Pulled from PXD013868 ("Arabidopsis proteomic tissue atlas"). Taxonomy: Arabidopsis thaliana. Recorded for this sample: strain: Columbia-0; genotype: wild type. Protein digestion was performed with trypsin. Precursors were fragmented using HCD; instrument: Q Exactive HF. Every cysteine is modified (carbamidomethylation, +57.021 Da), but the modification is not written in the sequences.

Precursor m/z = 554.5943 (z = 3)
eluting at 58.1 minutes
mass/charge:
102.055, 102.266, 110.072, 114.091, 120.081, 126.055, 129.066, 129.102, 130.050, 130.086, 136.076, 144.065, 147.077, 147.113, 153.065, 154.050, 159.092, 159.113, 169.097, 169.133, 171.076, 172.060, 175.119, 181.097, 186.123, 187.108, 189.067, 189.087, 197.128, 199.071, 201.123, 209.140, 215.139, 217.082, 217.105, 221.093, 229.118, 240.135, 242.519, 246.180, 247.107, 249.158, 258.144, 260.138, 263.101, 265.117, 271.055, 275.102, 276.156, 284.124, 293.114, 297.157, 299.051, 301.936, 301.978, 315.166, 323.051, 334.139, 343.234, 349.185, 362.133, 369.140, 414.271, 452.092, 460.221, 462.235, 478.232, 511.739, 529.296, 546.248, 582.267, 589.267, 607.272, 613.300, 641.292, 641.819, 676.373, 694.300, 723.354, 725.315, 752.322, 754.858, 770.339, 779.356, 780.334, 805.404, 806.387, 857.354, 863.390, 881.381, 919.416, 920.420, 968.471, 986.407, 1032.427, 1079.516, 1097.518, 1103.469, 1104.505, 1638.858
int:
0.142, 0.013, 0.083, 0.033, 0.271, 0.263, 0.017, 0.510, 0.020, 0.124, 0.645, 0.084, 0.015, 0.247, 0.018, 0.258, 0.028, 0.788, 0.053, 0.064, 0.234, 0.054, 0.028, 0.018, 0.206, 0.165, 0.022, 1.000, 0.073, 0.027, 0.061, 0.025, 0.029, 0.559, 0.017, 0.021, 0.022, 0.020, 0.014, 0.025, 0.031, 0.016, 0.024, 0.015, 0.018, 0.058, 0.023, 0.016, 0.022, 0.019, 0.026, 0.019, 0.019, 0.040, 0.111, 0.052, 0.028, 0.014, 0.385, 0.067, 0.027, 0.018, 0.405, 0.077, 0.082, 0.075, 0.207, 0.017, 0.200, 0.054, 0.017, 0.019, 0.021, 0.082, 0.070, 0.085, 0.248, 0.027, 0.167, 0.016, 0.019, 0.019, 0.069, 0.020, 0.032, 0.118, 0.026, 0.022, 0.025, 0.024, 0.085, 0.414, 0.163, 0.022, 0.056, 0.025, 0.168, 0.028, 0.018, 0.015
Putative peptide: SEYGKEYEFDAPVK
Reliability: 0.99
Theoretical neutral mass: 1660.7621 Da; Matched intensity: 63%; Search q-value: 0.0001; Residues the ladder does not order: S1-E2
What each peak is: 147.113 -> y1 | 246.180 -> y2 | 343.234 -> y3 | 414.271 -> y4 | 529.296 -> y5 | 676.373 -> y6 | 805.404 -> y7 | 968.471 -> y8 | 1097.518 -> y9 | 613.300 -> y10^2 | 641.819 -> y11^2 | 723.354 -> y12^2 | 217.082 -> b2 | 694.300 -> b6 | 857.354 -> b7 | 986.407 -> b8 | 129.102 -> y1-H2O | 130.086 -> y1-NH3 | 1079.516 -> y9-H2O | 779.356 -> y13-NH3^2 | 199.071 -> b2-H2O | 362.133 -> b3-H2O | 189.087 -> a2 | 169.097 -> int AP | 169.133 -> int PV-CO | 186.123 -> int GK | 197.128 -> int PV | 221.093 -> int YG | 240.135 -> int KE-H2O | 258.144 -> int KE | 263.101 -> int FD | 265.117 -> int EY-CO | 275.102 -> int EY-H2O | 284.124 -> int DAP | 293.114 -> int EY | 297.157 -> int GKE-H2O | 315.166 -> int GKE | 334.139 -> int FDA | 349.185 -> int YGK | 478.232 -> int EYGK | 102.055 -> imm. E | 120.081 -> imm. F | 136.076 -> imm. Y